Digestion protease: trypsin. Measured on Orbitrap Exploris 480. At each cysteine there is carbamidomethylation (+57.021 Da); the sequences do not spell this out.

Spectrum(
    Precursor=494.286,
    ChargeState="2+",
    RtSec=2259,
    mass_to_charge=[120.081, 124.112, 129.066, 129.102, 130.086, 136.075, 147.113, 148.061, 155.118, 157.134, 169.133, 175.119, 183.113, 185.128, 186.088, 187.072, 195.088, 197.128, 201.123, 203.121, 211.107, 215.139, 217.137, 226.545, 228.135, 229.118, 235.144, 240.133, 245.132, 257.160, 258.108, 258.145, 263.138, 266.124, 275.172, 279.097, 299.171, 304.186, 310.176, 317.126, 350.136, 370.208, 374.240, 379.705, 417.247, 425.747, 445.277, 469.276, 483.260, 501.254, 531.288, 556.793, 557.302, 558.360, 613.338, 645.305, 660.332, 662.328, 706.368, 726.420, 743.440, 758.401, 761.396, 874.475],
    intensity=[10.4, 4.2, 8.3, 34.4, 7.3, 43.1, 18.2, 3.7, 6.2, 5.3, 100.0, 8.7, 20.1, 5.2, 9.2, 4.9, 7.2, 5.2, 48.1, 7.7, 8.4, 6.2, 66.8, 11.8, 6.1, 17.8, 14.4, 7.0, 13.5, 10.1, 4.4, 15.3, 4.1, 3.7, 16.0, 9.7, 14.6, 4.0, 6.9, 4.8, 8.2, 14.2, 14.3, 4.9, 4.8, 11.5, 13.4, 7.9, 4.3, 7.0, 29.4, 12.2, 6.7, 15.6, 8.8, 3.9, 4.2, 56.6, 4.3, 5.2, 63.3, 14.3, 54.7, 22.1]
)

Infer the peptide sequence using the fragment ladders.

Converting the precursor at m/z 494.286 (2+) to neutral mass gives 986.557 Da.

The y series is read from the C-terminus and starts from water plus a proton (19.018):
y1 147.113: +128.095 = K
y2 275.172: +128.059 = Q
y3 374.240: +99.068 = V
y4 445.277: +71.037 = A
y5 558.360: +113.083 = L/I
y7 743.440: +185.080 = a gap (could be A + N, or G + Q, in either order)
y8 874.475: +131.035 = M
From the last y ion to the whole peptide (MH+): 113.09 = L/I

What the steps support is LM[185.080]LAVQK; they leave the rest open. Read L as L or I.

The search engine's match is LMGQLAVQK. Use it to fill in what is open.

GQ weighs 185.080, for the gap of 185.080.
The peptide's calculated mass is 986.558 Da.

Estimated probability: 0.99
Fragment annotation: y1 +K at 147.113 | y2 +Q at 275.172 | y3 +V at 374.240 | y4 +A at 445.277 | y5 +L at 558.360 | y7 +GQ at 743.440 | y8 +M at 874.475 | b2 +LM at 245.132 | y1-H2O at 129.102 | y1-NH3 at 130.086 | y2-H2O at 257.160 | y2-NH3 at 258.145 | y7-NH3 at 726.420 | a2 at 217.137 | int. GQL at 299.171 | int. MGQ at 317.126 | int. GQLA at 370.208